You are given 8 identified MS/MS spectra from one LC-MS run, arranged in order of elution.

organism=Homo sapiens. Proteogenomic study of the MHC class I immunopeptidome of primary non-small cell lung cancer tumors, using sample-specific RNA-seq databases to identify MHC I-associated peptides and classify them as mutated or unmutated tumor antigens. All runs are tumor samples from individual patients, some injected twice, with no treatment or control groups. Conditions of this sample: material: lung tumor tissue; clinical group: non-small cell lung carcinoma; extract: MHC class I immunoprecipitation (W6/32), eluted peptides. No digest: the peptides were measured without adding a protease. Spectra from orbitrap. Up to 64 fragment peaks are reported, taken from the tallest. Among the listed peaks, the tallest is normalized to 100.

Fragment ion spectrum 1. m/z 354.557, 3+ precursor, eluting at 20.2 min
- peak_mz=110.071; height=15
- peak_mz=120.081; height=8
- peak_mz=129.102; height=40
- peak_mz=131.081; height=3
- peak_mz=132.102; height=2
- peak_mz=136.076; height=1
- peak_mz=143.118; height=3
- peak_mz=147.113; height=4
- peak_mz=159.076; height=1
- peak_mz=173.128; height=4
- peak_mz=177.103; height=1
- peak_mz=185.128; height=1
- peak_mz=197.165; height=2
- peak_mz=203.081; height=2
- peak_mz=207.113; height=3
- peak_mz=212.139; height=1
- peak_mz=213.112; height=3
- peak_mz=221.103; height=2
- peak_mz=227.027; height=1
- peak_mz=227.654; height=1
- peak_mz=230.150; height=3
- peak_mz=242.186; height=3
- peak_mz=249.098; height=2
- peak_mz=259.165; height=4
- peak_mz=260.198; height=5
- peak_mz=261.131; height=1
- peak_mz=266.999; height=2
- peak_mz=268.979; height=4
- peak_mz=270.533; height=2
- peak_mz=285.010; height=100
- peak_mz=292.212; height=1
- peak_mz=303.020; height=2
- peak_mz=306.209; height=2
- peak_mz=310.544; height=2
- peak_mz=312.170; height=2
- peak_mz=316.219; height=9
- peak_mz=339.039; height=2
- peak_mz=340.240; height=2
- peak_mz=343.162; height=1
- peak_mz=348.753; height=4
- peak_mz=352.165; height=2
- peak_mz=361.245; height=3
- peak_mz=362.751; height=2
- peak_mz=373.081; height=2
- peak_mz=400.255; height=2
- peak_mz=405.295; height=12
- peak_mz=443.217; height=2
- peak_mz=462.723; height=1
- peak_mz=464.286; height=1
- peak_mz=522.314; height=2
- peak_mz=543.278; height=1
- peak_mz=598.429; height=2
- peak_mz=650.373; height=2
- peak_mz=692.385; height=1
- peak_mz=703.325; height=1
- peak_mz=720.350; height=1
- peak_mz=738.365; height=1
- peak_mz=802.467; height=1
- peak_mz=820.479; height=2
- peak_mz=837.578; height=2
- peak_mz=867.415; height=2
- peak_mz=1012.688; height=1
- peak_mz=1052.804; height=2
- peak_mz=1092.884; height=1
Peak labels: 132.102 = y(1)+ +L, 260.198 = y(2)+ +K, 361.245 = y(3)+ +T, 692.385 = y(6)+ +ETT, 820.479 = y(7)+ +K, 242.186 = b(2)+ +KL, 802.467 = b(7)+
Peptide matches:
  KLKETTTKL [good]
Molecular formula: C47H88N12O15; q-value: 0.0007; Species: Homo sapiens

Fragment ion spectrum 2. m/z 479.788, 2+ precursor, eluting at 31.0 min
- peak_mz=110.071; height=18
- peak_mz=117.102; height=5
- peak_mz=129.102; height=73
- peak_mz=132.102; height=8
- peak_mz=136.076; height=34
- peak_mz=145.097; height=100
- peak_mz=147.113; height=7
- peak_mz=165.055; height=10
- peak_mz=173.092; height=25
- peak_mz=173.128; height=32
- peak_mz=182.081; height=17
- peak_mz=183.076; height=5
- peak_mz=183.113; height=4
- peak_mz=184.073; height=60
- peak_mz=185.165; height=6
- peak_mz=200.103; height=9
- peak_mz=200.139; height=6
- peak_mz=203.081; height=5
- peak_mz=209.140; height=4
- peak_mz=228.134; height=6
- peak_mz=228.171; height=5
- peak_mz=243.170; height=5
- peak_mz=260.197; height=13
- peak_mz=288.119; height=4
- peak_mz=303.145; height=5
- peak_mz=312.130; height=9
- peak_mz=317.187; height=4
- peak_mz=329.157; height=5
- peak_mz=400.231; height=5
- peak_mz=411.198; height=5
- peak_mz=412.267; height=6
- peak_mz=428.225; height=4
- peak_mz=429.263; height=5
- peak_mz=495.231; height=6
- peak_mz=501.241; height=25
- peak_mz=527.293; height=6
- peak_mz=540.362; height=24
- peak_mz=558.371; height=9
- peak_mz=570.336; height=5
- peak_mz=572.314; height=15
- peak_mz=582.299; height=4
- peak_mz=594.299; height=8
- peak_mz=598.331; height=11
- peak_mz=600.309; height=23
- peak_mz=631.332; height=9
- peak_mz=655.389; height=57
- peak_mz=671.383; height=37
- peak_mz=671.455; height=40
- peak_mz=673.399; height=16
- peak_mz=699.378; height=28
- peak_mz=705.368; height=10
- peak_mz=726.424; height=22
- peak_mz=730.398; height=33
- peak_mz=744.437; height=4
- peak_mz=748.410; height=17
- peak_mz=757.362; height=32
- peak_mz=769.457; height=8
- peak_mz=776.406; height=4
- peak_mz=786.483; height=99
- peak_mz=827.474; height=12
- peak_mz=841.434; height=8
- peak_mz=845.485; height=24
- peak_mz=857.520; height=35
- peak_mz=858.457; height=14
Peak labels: 132.102 = y(1)+ +L, 260.197 = y(2)+ +K, 671.455 = y(6)+, 786.483 = y(7)+ +D, 857.520 = y(8)+ +A, 429.263 = y(8)++, 173.092 = b(2)+ +TA, 288.119 = b(3)+ +D, 501.241 = b(5)+ +GR, 600.309 = b(6)+ +V, 699.378 = b(7)+ +V, 827.474 = b(8)+ +K, 243.170 = y(2)-NH3+, 769.457 = y(7)-NH3+, 582.299 = b(6)-H2O+, 145.097 = a(2)+, 572.314 = a(6)+, 671.383 = a(7)+, 329.157 = internal-DGR, 412.267 = internal-GRVV, 428.225 = internal-DGRV
Peptide matches:
  TADGRVVKL [firm]
Molecular formula: C41H75N13O13; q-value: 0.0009; Species: Homo sapiens

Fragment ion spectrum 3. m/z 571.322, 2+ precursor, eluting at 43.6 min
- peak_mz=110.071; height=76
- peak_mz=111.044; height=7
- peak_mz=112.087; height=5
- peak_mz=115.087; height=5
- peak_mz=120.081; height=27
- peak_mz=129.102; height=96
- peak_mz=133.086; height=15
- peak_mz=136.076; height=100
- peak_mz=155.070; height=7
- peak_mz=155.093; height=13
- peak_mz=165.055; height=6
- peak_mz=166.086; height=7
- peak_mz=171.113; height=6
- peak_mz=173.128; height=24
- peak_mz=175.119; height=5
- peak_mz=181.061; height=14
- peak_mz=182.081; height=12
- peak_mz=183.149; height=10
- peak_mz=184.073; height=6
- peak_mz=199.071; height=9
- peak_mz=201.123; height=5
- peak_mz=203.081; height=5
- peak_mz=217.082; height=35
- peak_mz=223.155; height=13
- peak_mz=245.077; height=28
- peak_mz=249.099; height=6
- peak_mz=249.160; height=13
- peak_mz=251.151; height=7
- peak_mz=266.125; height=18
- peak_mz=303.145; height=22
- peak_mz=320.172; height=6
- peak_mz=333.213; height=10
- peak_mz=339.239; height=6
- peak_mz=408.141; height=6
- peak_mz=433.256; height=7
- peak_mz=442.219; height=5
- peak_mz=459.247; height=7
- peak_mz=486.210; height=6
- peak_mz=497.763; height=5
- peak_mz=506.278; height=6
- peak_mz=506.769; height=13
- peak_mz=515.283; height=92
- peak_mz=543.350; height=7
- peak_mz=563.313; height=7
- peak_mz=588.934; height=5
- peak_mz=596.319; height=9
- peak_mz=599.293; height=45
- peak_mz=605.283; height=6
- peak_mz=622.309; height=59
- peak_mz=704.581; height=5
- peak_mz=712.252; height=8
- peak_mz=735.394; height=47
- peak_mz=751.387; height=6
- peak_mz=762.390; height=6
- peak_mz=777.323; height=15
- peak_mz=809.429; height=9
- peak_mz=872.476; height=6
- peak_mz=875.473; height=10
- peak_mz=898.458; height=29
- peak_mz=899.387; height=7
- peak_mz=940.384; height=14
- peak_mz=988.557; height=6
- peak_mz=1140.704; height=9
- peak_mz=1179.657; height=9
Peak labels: 333.213 = y(3)+ +KSV, 543.350 = y(5)+ +PI, 266.125 = b(2)+ +HQ, 486.210 = b(4)+ +YG, 599.293 = b(5)+ +L, 809.429 = b(7)+ +PI, 249.099 = b(2)-NH3+, 339.239 = internal-PIK, 110.071 = imm(H), 136.076 = imm(Y)
Peptide matches:
  HQYGLPIKSV [good]
Molecular formula: C53H84N14O14; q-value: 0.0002; Species: Homo sapiens
Probably co-isolated: DEYIYRHF/2 at m/z 571.77, with 166.086 = y(1)+, 245.077 = b(2)+, 303.145 = y(2)+, 408.141 = b(3)+, 459.247 = y(3)+, 622.309 = y(4)+, 735.394 = y(5)+, 898.458 = y(6)+

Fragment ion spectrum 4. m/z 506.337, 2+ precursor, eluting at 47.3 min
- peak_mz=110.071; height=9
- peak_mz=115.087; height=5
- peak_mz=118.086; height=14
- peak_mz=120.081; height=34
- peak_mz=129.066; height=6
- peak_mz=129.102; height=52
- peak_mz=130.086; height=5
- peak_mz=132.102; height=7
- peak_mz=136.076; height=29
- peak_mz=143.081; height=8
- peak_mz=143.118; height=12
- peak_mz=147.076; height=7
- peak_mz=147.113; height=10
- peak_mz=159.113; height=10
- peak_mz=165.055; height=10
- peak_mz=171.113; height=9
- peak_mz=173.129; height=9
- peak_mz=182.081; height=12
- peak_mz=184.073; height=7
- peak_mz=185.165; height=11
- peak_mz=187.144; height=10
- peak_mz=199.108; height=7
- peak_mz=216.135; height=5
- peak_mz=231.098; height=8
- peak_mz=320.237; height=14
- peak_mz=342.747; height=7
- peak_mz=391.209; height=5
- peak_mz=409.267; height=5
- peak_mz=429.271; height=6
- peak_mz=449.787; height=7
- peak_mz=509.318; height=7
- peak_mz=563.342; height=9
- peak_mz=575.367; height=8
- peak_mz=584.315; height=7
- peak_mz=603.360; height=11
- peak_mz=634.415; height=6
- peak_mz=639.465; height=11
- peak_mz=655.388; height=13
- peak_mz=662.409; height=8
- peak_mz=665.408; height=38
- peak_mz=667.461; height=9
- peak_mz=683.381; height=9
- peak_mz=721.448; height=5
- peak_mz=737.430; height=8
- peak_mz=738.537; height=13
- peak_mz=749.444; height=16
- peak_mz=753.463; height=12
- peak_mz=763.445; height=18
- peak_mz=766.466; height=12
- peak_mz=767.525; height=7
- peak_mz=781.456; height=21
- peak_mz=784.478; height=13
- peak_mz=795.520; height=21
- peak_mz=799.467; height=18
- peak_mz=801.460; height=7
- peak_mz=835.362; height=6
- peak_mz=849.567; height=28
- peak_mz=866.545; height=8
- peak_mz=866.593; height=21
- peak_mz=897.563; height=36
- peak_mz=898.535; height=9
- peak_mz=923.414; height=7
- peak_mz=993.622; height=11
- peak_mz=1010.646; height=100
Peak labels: 118.086 = y(1)+ +V, 667.461 = b(6)+, 795.520 = b(7)+ +Q, 639.465 = a(6)+, 767.525 = a(7)+
Peptide matches:
  RLKVGLQVV [good]
Molecular formula: C46H86N14O11; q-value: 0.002; Species: Homo sapiens

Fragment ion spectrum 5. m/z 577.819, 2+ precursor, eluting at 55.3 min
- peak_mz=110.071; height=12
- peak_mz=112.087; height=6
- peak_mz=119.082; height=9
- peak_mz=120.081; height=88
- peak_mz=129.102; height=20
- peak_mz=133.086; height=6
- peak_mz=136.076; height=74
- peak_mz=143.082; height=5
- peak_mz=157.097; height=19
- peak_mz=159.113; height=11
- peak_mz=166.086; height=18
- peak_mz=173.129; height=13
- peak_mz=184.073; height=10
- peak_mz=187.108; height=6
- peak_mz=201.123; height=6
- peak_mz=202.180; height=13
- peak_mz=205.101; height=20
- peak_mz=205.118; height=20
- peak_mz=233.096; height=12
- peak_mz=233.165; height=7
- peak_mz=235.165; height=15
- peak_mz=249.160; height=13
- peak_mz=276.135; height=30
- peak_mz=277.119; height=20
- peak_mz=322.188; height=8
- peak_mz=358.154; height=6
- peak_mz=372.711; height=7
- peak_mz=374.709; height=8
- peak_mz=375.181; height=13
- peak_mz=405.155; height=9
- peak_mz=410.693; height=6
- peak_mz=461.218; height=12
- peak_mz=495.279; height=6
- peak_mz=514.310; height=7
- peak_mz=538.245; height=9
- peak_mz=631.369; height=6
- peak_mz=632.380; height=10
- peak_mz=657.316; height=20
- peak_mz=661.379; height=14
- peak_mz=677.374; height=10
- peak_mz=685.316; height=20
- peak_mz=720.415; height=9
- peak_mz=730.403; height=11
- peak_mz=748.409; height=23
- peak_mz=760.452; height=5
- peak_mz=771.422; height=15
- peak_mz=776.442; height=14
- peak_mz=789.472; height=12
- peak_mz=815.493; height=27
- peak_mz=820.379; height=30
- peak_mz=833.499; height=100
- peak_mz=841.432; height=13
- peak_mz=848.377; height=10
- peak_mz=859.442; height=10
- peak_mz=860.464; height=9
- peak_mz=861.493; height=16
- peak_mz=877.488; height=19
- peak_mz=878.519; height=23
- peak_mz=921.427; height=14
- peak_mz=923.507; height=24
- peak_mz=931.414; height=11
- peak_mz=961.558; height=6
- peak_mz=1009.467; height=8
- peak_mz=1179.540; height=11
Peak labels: 166.086 = y(1)+ +F, 514.310 = b(4)+, 661.379 = b(5)+ +F, 748.409 = b(6)+ +S, 374.709 = b(6)++, 861.493 = b(7)+ +L, 495.279 = b(8)++ +Q, 276.135 = y(2)-H2O+, 277.119 = y(2)-NH3+, 322.188 = b(5)-H2O++, 730.403 = b(6)-H2O+, 720.415 = a(6)+, 833.499 = a(7)+, 112.087 = imm(R-NH3), 120.081 = imm(F)
Peptide matches:
  TQRKFSLQF [firm]
Molecular formula: C53H83N15O14; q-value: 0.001; Species: Homo sapiens

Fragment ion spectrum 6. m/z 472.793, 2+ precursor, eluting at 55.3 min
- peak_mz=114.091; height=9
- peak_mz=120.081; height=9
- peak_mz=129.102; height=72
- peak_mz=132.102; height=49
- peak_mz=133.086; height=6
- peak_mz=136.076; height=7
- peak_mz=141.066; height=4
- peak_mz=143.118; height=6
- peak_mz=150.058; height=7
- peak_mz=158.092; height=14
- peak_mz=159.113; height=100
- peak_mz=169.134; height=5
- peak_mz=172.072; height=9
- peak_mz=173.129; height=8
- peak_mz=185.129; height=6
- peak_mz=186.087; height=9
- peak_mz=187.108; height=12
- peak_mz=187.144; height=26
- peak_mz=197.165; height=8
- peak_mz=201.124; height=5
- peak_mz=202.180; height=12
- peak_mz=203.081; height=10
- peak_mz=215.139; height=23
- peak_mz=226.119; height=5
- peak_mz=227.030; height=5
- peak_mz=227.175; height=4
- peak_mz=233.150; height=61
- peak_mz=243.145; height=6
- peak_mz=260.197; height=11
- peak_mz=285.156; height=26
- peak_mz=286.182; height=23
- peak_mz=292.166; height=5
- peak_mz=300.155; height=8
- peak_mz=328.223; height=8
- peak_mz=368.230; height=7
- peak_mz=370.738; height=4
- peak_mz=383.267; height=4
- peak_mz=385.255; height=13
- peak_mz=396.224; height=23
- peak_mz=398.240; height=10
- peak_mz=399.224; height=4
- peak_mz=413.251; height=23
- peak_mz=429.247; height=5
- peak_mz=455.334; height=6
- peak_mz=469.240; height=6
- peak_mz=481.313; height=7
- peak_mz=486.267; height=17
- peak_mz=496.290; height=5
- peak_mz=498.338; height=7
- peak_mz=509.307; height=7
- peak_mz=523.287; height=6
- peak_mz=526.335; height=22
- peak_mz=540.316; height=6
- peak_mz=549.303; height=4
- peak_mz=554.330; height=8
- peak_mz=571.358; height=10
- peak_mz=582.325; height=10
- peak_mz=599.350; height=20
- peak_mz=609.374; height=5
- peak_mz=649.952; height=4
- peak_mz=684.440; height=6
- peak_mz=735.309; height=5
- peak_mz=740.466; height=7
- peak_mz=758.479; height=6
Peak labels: 132.102 = y(1)+ +I, 233.150 = y(2)+ +T, 758.479 = y(7)+, 187.108 = b(2)+ +SV, 429.247 = b(4)+ +KN, 486.267 = b(5)+ +G, 599.350 = b(6)+ +I, 114.091 = y(1)-H2O+, 215.139 = y(2)-H2O+, 328.223 = y(3)-H2O+, 740.466 = y(7)-H2O+, 370.738 = y(7)-H2O++, 469.240 = b(5)-NH3+, 582.325 = b(6)-NH3+, 398.240 = b(8)-H2O++, 159.113 = a(2)+, 571.358 = a(6)+, 172.072 = internal-NG, 227.175 = internal-IL, 243.145 = internal-KN, 285.156 = internal-NGI, 413.251 = internal-KNGI
Peptide matches:
  SVKNGILTI [firm]
Molecular formula: C42H77N11O13; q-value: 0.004; Species: Homo sapiens

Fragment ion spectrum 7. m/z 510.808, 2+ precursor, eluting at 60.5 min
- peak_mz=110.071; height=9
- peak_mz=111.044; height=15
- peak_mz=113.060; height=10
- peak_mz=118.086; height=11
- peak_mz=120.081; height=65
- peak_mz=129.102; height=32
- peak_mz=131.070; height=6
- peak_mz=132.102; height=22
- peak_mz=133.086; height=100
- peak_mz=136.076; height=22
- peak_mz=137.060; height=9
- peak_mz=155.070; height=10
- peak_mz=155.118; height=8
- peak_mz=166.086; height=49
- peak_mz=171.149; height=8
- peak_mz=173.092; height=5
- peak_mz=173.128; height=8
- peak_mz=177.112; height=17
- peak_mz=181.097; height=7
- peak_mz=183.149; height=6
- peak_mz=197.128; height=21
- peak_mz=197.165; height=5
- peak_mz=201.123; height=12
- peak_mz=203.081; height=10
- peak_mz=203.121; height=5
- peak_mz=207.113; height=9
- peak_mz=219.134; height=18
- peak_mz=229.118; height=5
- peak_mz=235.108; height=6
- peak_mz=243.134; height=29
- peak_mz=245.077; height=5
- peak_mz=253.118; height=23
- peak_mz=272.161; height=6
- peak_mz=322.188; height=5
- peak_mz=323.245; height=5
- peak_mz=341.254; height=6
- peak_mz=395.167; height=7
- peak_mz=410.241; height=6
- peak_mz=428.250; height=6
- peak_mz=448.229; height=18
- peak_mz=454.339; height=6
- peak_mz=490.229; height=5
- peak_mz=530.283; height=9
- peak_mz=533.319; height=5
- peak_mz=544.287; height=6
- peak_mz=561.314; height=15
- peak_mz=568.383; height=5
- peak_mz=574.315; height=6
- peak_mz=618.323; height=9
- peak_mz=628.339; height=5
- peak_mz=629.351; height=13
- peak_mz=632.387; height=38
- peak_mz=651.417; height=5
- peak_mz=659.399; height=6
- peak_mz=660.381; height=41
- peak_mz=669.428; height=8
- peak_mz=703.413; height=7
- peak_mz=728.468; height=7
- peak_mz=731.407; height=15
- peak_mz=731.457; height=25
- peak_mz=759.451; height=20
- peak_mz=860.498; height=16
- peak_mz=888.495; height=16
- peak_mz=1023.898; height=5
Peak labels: 166.086 = y(1)+ +F, 253.118 = y(2)+ +S, 341.254 = b(3)+ +KLV, 454.339 = b(4)+ +I, 568.383 = b(5)+ +N, 669.428 = b(6)+ +T, 235.108 = y(2)-H2O+, 323.245 = b(3)-H2O+, 651.417 = b(6)-H2O+, 120.081 = imm(F)
Peptide matches:
  KLVINTVSF [firm]
Molecular formula: C48H81N11O13; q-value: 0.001; Species: Homo sapiens

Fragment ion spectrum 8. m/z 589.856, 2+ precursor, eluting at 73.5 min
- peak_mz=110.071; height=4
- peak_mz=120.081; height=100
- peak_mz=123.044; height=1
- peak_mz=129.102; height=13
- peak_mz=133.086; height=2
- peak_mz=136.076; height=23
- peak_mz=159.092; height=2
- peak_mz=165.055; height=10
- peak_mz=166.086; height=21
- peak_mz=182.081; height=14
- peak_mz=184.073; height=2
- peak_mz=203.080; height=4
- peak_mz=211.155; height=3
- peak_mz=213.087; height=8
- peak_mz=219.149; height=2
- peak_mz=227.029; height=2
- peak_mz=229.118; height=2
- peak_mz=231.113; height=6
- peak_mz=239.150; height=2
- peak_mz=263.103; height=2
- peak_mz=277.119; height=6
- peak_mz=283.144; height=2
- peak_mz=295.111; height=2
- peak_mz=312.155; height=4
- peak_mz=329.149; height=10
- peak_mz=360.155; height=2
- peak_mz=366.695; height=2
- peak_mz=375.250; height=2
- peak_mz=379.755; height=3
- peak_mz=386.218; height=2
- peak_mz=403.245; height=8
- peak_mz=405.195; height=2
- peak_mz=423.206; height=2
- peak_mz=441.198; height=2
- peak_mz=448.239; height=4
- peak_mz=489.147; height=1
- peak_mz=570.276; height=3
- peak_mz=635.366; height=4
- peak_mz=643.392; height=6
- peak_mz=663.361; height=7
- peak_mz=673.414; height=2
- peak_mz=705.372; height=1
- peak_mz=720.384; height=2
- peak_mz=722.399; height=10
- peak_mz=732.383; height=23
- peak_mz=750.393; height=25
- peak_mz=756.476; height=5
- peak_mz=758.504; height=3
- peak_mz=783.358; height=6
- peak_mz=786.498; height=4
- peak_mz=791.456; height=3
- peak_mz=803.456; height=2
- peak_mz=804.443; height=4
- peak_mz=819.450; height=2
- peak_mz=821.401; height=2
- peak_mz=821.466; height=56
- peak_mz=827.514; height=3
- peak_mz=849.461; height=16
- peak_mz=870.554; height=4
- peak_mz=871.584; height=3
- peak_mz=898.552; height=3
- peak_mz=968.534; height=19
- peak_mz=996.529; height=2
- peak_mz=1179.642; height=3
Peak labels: 166.086 = y(1)+ +F, 673.414 = b(5)+, 786.498 = b(6)+ +I, 263.103 = y(2)-NH3+, 239.150 = b(2)-H2O+, 758.504 = a(6)+, 120.081 = imm(F)
Peptide matches:
  KQRLFIINF [good]
Molecular formula: C57H91N15O12; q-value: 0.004; Species: Homo sapiens
Probably co-isolated: RVFPYSVFY/2 at m/z 589.31, with 182.081 = y(1)+, 329.149 = y(2)+, 403.245 = b(3)+, 663.361 = b(5)+, 750.393 = b(6)+, 849.461 = b(7)+, 996.529 = b(8)+